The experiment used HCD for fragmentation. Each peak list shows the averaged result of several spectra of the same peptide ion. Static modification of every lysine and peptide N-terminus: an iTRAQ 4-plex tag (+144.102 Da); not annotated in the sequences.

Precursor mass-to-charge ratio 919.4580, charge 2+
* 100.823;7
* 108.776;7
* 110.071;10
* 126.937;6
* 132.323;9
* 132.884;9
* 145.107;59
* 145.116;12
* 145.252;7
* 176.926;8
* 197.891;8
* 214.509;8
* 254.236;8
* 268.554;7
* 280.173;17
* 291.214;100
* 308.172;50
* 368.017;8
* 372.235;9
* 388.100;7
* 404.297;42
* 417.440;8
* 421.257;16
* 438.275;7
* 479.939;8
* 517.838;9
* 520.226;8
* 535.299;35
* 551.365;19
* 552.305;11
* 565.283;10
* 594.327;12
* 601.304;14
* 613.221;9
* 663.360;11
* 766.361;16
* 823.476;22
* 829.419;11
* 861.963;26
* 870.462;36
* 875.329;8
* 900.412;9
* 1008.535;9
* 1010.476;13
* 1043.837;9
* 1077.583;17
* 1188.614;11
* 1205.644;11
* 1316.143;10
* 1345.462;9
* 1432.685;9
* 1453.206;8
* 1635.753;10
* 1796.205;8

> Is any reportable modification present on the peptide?
The answer is yes: phosphorylation on S5.

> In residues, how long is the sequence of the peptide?
A total of 13 residues.

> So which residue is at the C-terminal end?
Lysine, K.

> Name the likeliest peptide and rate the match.
YLNQS[+79.9663]NAGSQFIK
Match probability: 99%

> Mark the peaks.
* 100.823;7 [?]
* 108.776;7 [?]
* 110.071;10 [?]
* 126.937;6 [?]
* 132.323;9 [?]
* 132.884;9 [?]
* 145.107;59 [cleaved tag]
* 145.116;12 [?]
* 145.252;7 [?]
* 176.926;8 [?]
* 197.891;8 [?]
* 214.509;8 [?]
* 254.236;8 [?]
* 268.554;7 [?]
* 280.173;17 [a1]
* 291.214;100 [y1]
* 308.172;50 [b1]
* 368.017;8 [?]
* 372.235;9 [?]
* 388.100;7 [?]
* 404.297;42 [y2]
* 417.440;8 [?]
* 421.257;16 [b2]
* 438.275;7 [?]
* 479.939;8 [?]
* 517.838;9 [?]
* 520.226;8 [?]
* 535.299;35 [b3]
* 551.365;19 [y3]
* 552.305;11 [?]
* 565.283;10 [?]
* 594.327;12 [?]
* 601.304;14 [?]
* 613.221;9 [?]
* 663.360;11 [b4]
* 766.361;16 [?]
* 823.476;22 [y6]
* 829.419;11 [?]
* 861.963;26 [?]
* 870.462;36 [precursor-H3PO4^2]
* 875.329;8 [?]
* 900.412;9 [?]
* 1008.535;9 [?]
* 1010.476;13 [?]
* 1043.837;9 [?]
* 1077.583;17 [y9-H3PO4]
* 1188.614;11 [?]
* 1205.644;11 [y10-H3PO4]
* 1316.143;10 [?]
* 1345.462;9 [?]
* 1432.685;9 [?]
* 1453.206;8 [?]
* 1635.753;10 [?]
* 1796.205;8 [?]

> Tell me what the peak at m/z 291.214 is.
m/z 291.214 is y1: the last residue (K), charge 1+.

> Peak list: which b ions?
b1, b2, b3 and b4.